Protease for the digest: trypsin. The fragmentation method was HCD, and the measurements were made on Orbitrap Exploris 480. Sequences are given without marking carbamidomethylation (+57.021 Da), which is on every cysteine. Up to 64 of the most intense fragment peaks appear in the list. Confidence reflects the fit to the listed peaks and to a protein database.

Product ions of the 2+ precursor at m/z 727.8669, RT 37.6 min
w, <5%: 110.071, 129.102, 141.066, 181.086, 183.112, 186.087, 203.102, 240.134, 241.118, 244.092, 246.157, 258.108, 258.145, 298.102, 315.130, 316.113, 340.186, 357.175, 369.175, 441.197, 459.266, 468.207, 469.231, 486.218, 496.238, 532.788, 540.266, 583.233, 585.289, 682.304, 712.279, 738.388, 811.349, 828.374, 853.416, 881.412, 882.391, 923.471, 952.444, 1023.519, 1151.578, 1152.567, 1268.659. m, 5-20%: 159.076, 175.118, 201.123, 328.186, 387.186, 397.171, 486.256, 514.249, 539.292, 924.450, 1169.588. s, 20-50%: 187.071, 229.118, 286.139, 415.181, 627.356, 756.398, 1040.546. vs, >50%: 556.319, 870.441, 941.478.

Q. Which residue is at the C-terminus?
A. Arginine (R).

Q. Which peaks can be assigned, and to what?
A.
m/z 175.118: y1
m/z 246.157: y2
m/z 459.266: y5
m/z 556.319: y6
m/z 627.356: y7
m/z 756.398: y8
m/z 870.441: y9
m/z 941.478: y10
m/z 1040.546: y11
m/z 1169.588: y12
m/z 1268.659: y13
m/z 187.071: b2
m/z 286.139: b3
m/z 415.181: b4
m/z 514.249: b5
m/z 585.289: b6
m/z 828.374: b8
m/z 539.292: y6-NH3
m/z 738.388: y8-H2O
m/z 853.416: y9-NH3
m/z 923.471: y10-H2O
m/z 924.450: y10-NH3
m/z 1023.519: y11-NH3
m/z 1151.578: y12-H2O
m/z 1152.567: y12-NH3
m/z 397.171: b4-H2O
m/z 496.238: b5-H2O
m/z 682.304: b7-NH3
m/z 811.349: b8-NH3
m/z 882.391: b9-NH3
m/z 159.076: a2
m/z 258.145: a3
m/z 387.186: a4
m/z 486.256: a5
m/z 186.087: int(AN)
m/z 201.123: int(EV-CO)
m/z 229.118: int(EV)
m/z 244.092: int(NE)
m/z 315.130: int(ANE)
m/z 328.186: int(VEV)

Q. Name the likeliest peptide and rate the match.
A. GEVEVANEAPGGVAR
Conf.: 99%